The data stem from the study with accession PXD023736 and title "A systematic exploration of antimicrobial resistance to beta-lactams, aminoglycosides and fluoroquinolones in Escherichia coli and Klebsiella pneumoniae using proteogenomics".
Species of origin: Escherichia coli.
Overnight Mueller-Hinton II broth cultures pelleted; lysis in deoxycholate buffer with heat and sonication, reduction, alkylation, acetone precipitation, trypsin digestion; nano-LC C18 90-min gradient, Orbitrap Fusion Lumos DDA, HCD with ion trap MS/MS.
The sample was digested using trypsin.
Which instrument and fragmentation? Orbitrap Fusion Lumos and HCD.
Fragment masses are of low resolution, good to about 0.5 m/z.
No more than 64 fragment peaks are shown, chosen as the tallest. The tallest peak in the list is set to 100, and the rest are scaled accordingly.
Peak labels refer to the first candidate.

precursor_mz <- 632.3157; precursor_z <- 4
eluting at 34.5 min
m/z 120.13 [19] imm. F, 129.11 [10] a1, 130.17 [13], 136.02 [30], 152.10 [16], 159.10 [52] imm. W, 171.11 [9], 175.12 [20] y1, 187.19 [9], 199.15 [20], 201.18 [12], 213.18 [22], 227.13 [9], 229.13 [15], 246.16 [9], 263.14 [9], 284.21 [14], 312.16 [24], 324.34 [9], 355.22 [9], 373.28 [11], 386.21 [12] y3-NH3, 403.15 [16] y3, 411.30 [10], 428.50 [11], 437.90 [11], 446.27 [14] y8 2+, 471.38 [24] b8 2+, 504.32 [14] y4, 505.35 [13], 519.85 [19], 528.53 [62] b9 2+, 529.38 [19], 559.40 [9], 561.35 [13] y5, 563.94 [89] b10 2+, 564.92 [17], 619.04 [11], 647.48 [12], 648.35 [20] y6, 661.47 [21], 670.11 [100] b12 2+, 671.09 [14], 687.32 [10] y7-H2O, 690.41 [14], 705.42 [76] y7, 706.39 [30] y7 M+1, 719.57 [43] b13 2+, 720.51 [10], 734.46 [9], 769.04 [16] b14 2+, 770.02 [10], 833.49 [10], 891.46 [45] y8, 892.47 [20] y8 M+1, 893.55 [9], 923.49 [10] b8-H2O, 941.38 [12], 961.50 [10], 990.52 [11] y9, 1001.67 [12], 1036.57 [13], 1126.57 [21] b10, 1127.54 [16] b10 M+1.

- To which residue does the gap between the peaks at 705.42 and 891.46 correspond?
  The distance between the peaks is 186.04, which fits the residue mass of tryptophan (W), 186.08.

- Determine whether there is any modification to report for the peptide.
  The answer is no.

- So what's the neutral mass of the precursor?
  Taking the proton mass 1.00728 off the m/z and then multiplying by 4 gives 2525.234 Da.

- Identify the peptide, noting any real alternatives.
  {"RFHEATAQNAPDVVVWGSGTPMR": "very strong, 99%"}

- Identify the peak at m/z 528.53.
  The peak at m/z 528.53 is the ion b9 2+, which here means the first 9 residues (RFHEATAQN), charge 2+.

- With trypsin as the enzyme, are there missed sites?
  1, located after R1.

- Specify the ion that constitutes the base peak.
  The peak at m/z 670.11 is assigned to b12 2+, which represents the first 12 residues (RFHEATAQNAPD), charge 2+.

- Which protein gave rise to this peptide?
  GDP-L-fucose synthase (fcl, P32055), residues 187 to 209.